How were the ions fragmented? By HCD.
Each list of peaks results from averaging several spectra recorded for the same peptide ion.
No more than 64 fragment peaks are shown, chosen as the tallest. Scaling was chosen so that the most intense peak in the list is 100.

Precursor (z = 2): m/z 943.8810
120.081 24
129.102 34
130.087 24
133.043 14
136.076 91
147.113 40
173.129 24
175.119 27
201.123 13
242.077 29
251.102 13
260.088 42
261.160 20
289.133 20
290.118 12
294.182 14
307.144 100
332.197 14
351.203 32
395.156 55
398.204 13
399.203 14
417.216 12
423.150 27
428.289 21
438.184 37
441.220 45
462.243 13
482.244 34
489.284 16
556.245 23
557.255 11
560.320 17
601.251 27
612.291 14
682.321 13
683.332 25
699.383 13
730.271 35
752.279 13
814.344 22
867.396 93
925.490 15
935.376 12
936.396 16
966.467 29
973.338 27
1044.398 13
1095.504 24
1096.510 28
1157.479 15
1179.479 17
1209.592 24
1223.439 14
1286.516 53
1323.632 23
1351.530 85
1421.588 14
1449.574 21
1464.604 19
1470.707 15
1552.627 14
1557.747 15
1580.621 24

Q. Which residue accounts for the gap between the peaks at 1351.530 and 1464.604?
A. Between the peaks lies a gap of 113.074, matching leucine or isoleucine (L/I), for which the residue mass is 113.084.

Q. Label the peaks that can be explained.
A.
129.102  y(1)-18
130.087  y(1)-17
133.043  Imm-C(cam)
136.076  Imm-Y
147.113  y(1)
242.077  b(3)-18
260.088  b(3)
289.133  y(2)-18
290.118  y(2)-17
307.144  y(2)
395.156  a(4)
423.150  b(4)
438.184  y(3)
601.251  y(4)
730.271  b(7)
814.344  y(13)^2
935.376  parent-17^2
973.338  b(9)
1044.398  b(10)
1157.479  b(11)
1286.516  b(12)
1351.530  y(11)
1421.588  a(13)
1449.574  b(13)
1464.604  y(12)
1552.627  a(14)
1580.621  b(14)

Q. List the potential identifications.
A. GSDYIGDQDAIEYMC[+57.0215]K plus a sodium ion in place of a proton (+21.982 Da), site not determined
Confidence in the match: 99%
Next best: none found

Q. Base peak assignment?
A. m/z 307.144 is identified as y(2), representing the last 2 residues (CK), charge 1+.

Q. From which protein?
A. Succinate dehydrogenase flavoprotein subunit (sdhA, P0AC41), residues 75 to 90.